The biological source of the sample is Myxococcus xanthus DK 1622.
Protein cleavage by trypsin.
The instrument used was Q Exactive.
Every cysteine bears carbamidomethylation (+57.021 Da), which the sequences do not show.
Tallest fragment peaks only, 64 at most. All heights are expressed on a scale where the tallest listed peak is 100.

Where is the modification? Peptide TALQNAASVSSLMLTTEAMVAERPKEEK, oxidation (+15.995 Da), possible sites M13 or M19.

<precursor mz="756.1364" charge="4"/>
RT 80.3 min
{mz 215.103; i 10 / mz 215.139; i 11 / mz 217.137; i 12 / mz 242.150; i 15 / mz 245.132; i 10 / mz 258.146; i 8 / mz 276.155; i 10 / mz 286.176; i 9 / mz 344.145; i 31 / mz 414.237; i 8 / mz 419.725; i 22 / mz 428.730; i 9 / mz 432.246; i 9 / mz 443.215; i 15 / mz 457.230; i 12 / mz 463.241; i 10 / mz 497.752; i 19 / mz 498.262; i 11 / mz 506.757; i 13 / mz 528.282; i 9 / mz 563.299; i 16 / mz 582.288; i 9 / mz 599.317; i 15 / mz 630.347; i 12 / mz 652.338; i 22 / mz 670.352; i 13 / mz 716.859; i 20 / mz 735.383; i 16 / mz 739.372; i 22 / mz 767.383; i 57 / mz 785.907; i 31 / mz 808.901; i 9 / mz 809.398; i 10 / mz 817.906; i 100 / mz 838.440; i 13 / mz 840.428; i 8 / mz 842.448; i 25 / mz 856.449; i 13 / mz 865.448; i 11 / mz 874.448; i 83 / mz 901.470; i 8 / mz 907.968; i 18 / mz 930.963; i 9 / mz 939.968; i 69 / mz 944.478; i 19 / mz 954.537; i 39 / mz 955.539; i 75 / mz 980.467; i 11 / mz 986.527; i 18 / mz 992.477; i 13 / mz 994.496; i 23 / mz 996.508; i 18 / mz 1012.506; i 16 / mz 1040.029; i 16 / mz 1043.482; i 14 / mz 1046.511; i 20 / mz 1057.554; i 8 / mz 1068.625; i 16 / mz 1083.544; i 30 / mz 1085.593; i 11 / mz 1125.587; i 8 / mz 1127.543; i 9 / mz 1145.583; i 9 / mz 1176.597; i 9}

The peptide is TALQNAASVSSLMLTTEAM[Oxidation]VAERPKEEK; the site is M19. The evidence from y13(2+) at 767.383, y14(2+) at 817.906 and y15(2+) at 874.448 fits M19 and not M13.

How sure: near certain
Ions assigned: y2 (276.155), y5 (630.347), y8 (986.527), y9 (1085.593), y11(2+) (652.338), y12(2+) (716.859), y13(2+) (767.383), y14(2+) (817.906), y15(2+) (874.448), y16(2+) (939.968), y17(2+) (996.508), y18(2+) (1040.029), y19(2+) (1083.544), y21(2+) (1176.597), b3 (286.176), b4 (414.237), b5 (528.282), b6 (599.317), b7 (670.352), b9 (856.449), y2-18 (258.146), y13-64(2+) (735.383), y14-64(2+) (785.907), y14-18(2+) (808.901), y14-17(2+) (809.398), y15-64(2+) (842.448), y15-18(2+) (865.448), y16-64(2+) (907.968), y16-18(2+) (930.963), b6-17 (582.288), b8-18 (739.372), b9-18 (838.440), b11-18 (1012.506), b12-18 (1125.587), int LT (215.139), int LM-28 (217.137), int LQ (242.150), int LM (245.132)